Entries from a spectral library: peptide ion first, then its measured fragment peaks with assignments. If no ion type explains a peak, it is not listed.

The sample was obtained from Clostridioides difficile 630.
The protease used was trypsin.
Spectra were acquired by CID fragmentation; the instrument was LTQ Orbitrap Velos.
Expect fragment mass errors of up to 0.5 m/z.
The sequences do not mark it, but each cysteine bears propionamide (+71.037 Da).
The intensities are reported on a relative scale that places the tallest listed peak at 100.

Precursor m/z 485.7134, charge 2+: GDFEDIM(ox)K
BEGIN PEAKS
173.06/3 b2
294.18/3 y2
320.18/4 b3
399.77/47 y6²⁺
407.18/5 y3
431.26/6 b4-H2O
449.27/6 b4
450.36/2 b4 iso1
457.23/13 y7²⁺
476.66/100 precursor-H2O²⁺
522.34/22 y4
564.24/2 b5
651.37/24 y5
677.41/4 b6
798.48/22 y6
806.41/5 b7-H2O
824.41/8 b7
END PEAKS
Confidence in the match: 0.99

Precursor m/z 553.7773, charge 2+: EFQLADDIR
BEGIN PEAKS
175.14/3 y1
259.12/4 b2-H2O
277.16/2 b2
288.18/11 y2
387.14/54 b3-H2O
403.26/16 y3
405.18/7 b3
415.95/18 y7²⁺
500.20/55 b4-H2O
518.24/79 y4
519.30/4 y4 iso1
544.54/17 precursor-H2O²⁺
571.32/36 b5-H2O
589.32/100 y5
590.32/7 y5 iso1
684.44/2 y6-H2O
686.24/6 b6-H2O
702.41/45 y6
703.41/5 y6 iso1
801.42/4 b7-H2O
813.51/2 y7-NH3
814.47/1 y7-NH3 iso1
819.33/6 b7
830.46/13 y7
831.51/1 y7 iso1
914.41/9 b8-H2O
END PEAKS
Confidence in the match: 0.99

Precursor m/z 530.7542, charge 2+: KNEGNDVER
BEGIN PEAKS
226.09/6 b2-NH3
243.14/5 b2
286.20/5 y2-H2O
304.19/5 y2
354.26/3 b3-H2O
355.19/5 b3-NH3
372.20/7 b3
403.28/32 y3
404.29/4 y3 iso1
429.40/42 b4
521.57/100 precursor-H2O²⁺
632.41/4 y5
641.32/6 b6-NH3
658.33/23 b6
659.34/6 b6 iso1
689.37/34 y6
690.37/11 y6 iso1
800.50/5 y7-H2O
818.45/36 y7
819.47/9 y7 iso1
886.46/8 b8
887.47/4 b8 iso1
915.48/6 y8-NH3
932.49/99 y8
933.48/45 y8 iso1
END PEAKS
Confidence in the match: 0.99